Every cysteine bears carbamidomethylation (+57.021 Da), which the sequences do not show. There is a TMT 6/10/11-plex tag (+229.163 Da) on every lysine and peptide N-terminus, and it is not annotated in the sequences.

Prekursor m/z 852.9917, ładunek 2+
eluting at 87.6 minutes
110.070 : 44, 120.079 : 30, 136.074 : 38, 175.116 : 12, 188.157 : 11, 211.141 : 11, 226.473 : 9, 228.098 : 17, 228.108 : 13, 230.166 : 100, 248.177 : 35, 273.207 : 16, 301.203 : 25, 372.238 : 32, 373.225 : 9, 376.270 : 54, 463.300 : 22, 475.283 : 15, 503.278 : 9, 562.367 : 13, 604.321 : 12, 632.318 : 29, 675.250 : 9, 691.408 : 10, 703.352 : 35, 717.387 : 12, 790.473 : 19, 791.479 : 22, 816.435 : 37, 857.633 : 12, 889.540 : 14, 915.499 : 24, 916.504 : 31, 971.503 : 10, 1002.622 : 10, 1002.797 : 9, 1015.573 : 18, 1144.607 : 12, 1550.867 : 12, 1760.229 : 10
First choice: AAMEALVVEVSK, probability 0.99
Modifications: only the fixed ones
Elemental formula: C70[13C]8H135N15[15N]2O22S
Precursor error: -12.2 ppm
Bonds covered: 11 of 11
Neutral mass: 1703.969 Da
Order not fixed by the main ion series: none
Peaks accounted for:
ion	m/z
whole tag	230.17
y1	376.27
b6	816.44
b5	703.35
b2	372.24
b4	632.32
b1	301.20
b7	915.50
y2	463.30
y5	790.47
a1	273.21
a3	475.28
y6	889.54
y3	562.37
a4	604.32
y4	691.41
y7	1002.62
b3	503.28

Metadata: Derived from Mus musculus. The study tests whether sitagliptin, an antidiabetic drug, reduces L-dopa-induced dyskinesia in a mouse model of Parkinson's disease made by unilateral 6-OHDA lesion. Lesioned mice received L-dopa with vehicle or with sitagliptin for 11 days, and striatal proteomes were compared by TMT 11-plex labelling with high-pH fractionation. Striatal proteins digested on S-Trap with trypsin/LysC, TMT 11-plex labelled, pooled, high-pH reversed-phase fractionated into 24 fractions; nanoLC on C18 with Orbitrap Exploris 240 plus FAIMS Pro (CV -45/-60), HCD MS/MS. Recorded for this sample: run type: fraction series; material: striatum; mixed conditions: vehicle + L-dopa and sitagliptin + L-dopa; fraction: fraction 05. The peptides result from digestion with trypsin. Peptides were fragmented with HCD and the spectra were recorded on Orbitrap Exploris 240.